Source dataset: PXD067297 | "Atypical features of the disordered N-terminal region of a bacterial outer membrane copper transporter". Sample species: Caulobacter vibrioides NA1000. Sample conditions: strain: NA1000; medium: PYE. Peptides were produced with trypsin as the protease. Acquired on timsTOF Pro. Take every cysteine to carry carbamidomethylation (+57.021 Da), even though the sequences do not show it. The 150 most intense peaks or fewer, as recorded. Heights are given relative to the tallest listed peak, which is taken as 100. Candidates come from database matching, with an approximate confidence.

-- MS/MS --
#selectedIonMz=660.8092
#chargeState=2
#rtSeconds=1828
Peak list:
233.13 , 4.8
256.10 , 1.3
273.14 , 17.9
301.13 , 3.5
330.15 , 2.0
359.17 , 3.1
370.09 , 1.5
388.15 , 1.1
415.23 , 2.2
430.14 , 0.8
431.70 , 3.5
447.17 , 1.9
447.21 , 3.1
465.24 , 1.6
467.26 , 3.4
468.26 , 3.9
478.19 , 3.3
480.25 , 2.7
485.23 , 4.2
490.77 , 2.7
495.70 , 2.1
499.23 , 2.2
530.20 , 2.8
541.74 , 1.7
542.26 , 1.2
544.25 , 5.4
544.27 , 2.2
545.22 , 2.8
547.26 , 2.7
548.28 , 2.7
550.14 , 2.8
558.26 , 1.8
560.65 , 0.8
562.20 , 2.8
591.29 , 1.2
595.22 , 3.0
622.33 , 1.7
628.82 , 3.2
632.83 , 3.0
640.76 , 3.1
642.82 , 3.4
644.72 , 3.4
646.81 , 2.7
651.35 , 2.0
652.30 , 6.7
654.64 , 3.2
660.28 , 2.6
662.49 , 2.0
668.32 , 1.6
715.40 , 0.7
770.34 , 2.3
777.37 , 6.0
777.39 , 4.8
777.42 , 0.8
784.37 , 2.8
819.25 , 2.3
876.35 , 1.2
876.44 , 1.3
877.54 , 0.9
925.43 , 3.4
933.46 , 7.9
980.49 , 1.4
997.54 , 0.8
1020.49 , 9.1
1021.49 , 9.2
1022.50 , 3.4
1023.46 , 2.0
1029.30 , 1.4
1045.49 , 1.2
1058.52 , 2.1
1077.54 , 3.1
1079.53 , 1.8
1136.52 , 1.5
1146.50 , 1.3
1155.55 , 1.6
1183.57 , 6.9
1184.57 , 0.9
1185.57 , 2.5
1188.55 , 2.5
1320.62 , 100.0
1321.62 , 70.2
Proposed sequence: HYSGVWMEVGR
Estimated confidence: secure, 99%
Elemental formula: C59H85N17O16S
Precursor mass error: -3.2 ppm
Protein: Outer membrane lipoprotein Blc (CCNA_03011, A0A0H3CC38)
Position in protein: 29-39
Order not shown by the fragments: M7-E8, V9-G10
Peak identities: a2 273.14 | b2 301.13 | b3 388.15 | int. WME 447.17 | b8 2+ 495.70 | b5 544.25 | y5 591.29 | parent-NH3 2+ 652.30 | y6 777.37 | y7 876.44 | y8 933.46 | y9 1020.49 | y9 13C 1021.49 | y9 13C2 1022.50 | b10 1146.50 | y10 1183.57 | parent 1320.62 | parent 13C 1321.62